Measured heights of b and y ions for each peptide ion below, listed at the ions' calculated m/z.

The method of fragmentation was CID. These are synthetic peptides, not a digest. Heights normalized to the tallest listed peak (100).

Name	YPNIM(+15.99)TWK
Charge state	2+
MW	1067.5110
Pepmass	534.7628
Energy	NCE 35
261.123 9.0 "b2"
291.141 0.2 "y4 2+"
333.192 2.9 "y2"
347.683 0.7 "y5 2+"
375.166 2.4 "b3"
404.705 4.2 "y6 2+"
434.240 5.6 "y3"
453.231 100.0 "y7 2+"
488.250 5.1 "b4"
581.275 13.3 "y4"
635.286 3.3 "b5"
694.359 7.5 "y5"
736.333 2.5 "b6"
808.402 39.0 "y6"
905.455 17.8 "y7"
922.413 3.7 "b7"

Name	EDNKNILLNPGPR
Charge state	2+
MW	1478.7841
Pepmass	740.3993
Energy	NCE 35
245.077 0.6 "b2"
272.172 3.3 "y2"
327.190 0.1 "y6 2+"
329.193 3.6 "y3"
359.120 1.9 "b3"
414.217 1.6 "b7 2+"
426.246 79.0 "y4"
440.274 0.5 "y8 2+"
487.215 5.9 "b4"
497.296 0.6 "y9 2+"
540.289 73.6 "y5"
561.343 11.5 "y10 2+"
576.306 1.8 "b10 2+"
601.258 7.7 "b5"
604.817 2.0 "b11 2+"
618.365 100.0 "y11 2+"
653.344 53.0 "b12 2+"
653.373 53.0 "y6"
675.878 13.2 "y12 2+"
714.342 21.3 "b6"
766.457 96.7 "y7"
827.426 8.6 "b7"
879.541 44.8 "y8"
940.510 18.4 "b8"
993.584 83.3 "y9"
1054.553 16.5 "b9"
1121.679 2.3 "y10"
1151.605 0.8 "b10"
1208.627 1.2 "b11"
1235.722 0.6 "y11"
1305.680 0.9 "b12"
1350.749 0.1 "y12"

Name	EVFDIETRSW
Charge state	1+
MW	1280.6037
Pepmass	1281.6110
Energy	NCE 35
491.214 0.6 "b4"
549.278 32.4 "y4"
604.298 2.4 "b5"
678.321 3.6 "y5"
733.340 2.8 "b6"
791.405 100.0 "y6"
834.388 0.7 "b7"
906.432 4.6 "y7"
990.489 19.0 "b8"
1053.500 2.2 "y8"
1077.521 18.7 "b9"
1152.568 20.9 "y9"

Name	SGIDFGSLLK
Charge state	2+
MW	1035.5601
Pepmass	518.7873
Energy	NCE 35
147.113 0.8 "y1"
258.145 18.2 "b3"
259.171 1.8 "y5 2+"
260.197 5.9 "y2"
373.172 24.5 "b4"
373.281 24.5 "y3"
390.219 0.4 "y7 2+"
446.761 30.0 "y8 2+"
460.313 5.8 "y4"
475.271 4.3 "y9 2+"
577.262 2.5 "b6"
664.294 38.6 "b7"
664.403 38.6 "y6"
777.378 4.0 "b8"
779.430 100.0 "y7"
890.462 12.5 "b9"
892.514 11.1 "y8"
949.535 1.8 "y9"

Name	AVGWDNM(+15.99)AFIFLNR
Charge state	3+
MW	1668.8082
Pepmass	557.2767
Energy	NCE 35
171.113 1.5 "b2"
175.119 16.1 "y1"
228.134 5.3 "b3"
275.161 1.6 "y4 2+"
289.162 1.7 "y2"
402.246 33.6 "y3"
405.237 0.9 "y6 2+"
414.214 6.5 "b4"
440.756 63.6 "y7 2+"
514.273 41.0 "y8 2+"
529.241 39.4 "b5"
571.295 11.9 "y9 2+"
643.283 59.4 "b6"
662.398 7.2 "y5"
750.359 4.0 "y12 2+"
790.319 14.1 "b7"
809.467 2.2 "y6"
861.356 1.3 "b8"
880.504 100.0 "y7"
1008.424 0.1 "b9"
1027.539 4.9 "y8"
1141.582 1.4 "y9"
1268.577 1.9 "b11"

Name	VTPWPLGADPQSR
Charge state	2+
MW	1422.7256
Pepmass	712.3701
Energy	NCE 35
201.123 0.1 "b2"
262.151 0.1 "y2"
298.176 0.2 "b3"
337.167 0.1 "y6 2+"
390.210 0.1 "y3"
422.220 0.1 "y8 2+"
470.746 3.4 "y9 2+"
484.255 4.2 "b4"
487.262 6.2 "y4"
563.786 0.7 "y10 2+"
581.308 0.6 "b5"
602.289 2.0 "y5"
612.312 100.0 "y11 2+"
662.836 3.3 "y12 2+"
673.326 1.3 "y6"
694.392 3.8 "b6"
730.348 3.0 "y7"
751.414 0.7 "b7"
822.451 1.5 "b8"
843.432 0.9 "y8"
937.478 2.6 "b9"
940.485 26.5 "y9"
1034.531 0.1 "b10"
1126.564 0.7 "y10"
1162.589 0.2 "b11"
1223.617 2.7 "y11"
1249.621 0.1 "b12"

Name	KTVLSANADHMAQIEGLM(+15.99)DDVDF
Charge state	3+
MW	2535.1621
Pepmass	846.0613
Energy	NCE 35
265.171 0.1 "b5 2+"
281.113 5.8 "y2"
329.218 0.2 "b3"
357.711 0.1 "b7 2+"
380.182 0.7 "y3"
393.229 0.1 "b8 2+"
442.302 0.8 "b4"
495.209 0.9 "y4"
519.272 0.6 "b10 2+"
529.334 0.6 "b5"
600.372 0.5 "b6"
610.235 1.6 "y5"
620.311 5.7 "b12 2+"
684.340 19.1 "b13 2+"
714.414 5.8 "b7"
740.882 24.3 "b14 2+"
757.271 7.4 "y6"
785.452 9.4 "b8"
805.404 45.0 "b15 2+"
818.853 1.6 "y14 2+"
833.914 3.3 "b16 2+"
870.355 1.1 "y7"
876.366 2.0 "y15 2+"
890.457 33.8 "b17 2+"
900.479 0.9 "b9"
911.885 0.7 "y16 2+"
927.376 8.8 "y8"
963.974 20.3 "b18 2+"
968.906 0.7 "y17 2+"
1004.425 3.3 "y18 2+"
1021.488 6.8 "b19 2+"
1037.537 0.7 "b10"
1056.419 10.1 "y9"
1079.001 27.2 "b20 2+"
1104.483 1.4 "y20 2+"
1128.535 100.0 "b21 2+"
1154.017 0.8 "y21 2+"
1168.578 0.5 "b11"
1169.503 4.0 "y10"
1186.049 37.3 "b22 2+"
1204.541 2.6 "y22 2+"
1239.615 0.4 "b12"
1297.562 1.1 "y11"
1367.674 0.2 "b13"
1368.599 0.3 "y12"
1480.758 0.3 "b14"
1499.639 0.2 "y13"
1609.800 0.3 "b15"
1779.906 0.1 "b17"

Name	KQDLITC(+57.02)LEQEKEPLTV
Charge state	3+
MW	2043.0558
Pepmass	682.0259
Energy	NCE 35
219.134 5.9 "y2"
243.140 0.8 "b4 2+"
257.161 0.3 "b2"
332.218 1.1 "y3"
350.205 0.9 "b6 2+"
372.188 1.2 "b3"
408.229 0.5 "y7 2+"
429.271 13.0 "y4"
430.221 4.2 "b7 2+"
472.258 3.1 "y8 2+"
485.272 2.1 "b4"
486.763 3.1 "b8 2+"
551.284 7.7 "b9 2+"
558.313 4.6 "y5"
593.322 3.0 "y10 2+"
598.356 10.6 "b5"
615.313 12.9 "b10 2+"
673.337 27.0 "y11 2+"
686.408 0.9 "y6"
699.404 2.4 "b6"
723.861 3.8 "y12 2+"
743.882 9.2 "b12 2+"
780.403 3.5 "y13 2+"
808.403 81.9 "b13 2+"
815.451 7.1 "y7"
859.434 4.2 "b7"
894.458 1.4 "y15 2+"
913.472 100.0 "b15 2+"
943.509 5.3 "y8"
958.488 2.9 "y16 2+"
963.996 51.6 "b16 2+"
972.518 3.9 "b8"
1072.552 1.1 "y9"
1101.561 3.6 "b9"
1185.636 0.2 "y10"
1229.620 0.9 "b10"
1345.667 0.2 "y11"
1358.662 0.5 "b11"

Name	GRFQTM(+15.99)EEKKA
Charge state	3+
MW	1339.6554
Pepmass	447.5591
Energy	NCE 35
173.626 1.5 "y3 2+"
214.130 1.3 "b2"
218.150 2.9 "y2"
238.147 0.8 "y4 2+"
245.132 0.3 "b4 2+"
295.656 2.0 "b5 2+"
302.669 0.4 "y5 2+"
346.245 6.3 "y3"
361.198 1.0 "b3"
369.174 2.4 "b6 2+"
376.186 3.3 "y6 2+"
426.710 100.0 "y7 2+"
433.695 1.0 "b7 2+"
475.287 2.6 "y4"
489.257 7.7 "b4"
498.216 2.5 "b8 2+"
562.264 1.4 "b9 2+"
564.274 1.6 "y9 2+"
590.305 5.5 "b5"
604.330 9.1 "y5"
626.311 6.8 "b10 2+"
642.324 0.1 "y10 2+"
737.340 1.4 "b6"
751.365 1.7 "y6"
852.413 0.5 "y7"
866.383 1.2 "b7"
980.472 0.1 "y8"
995.425 2.4 "b8"
1123.520 0.6 "b9"

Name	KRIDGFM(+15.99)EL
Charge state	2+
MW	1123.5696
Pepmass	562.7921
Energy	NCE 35
257.161 0.3 "b4 2+"
261.145 3.9 "y2"
285.203 8.6 "b2"
359.206 1.9 "b6 2+"
398.287 9.1 "b3"
408.180 12.0 "y3"
432.723 13.0 "b7 2+"
497.245 85.5 "b8 2+"
513.314 100.0 "b4"
555.248 3.8 "y4"
570.336 3.0 "b5"
612.270 16.4 "y5"
717.404 11.2 "b6"
727.297 8.8 "y6"
840.381 7.9 "y7"
864.440 14.1 "b7"
993.482 2.2 "b8"
996.482 7.0 "y8"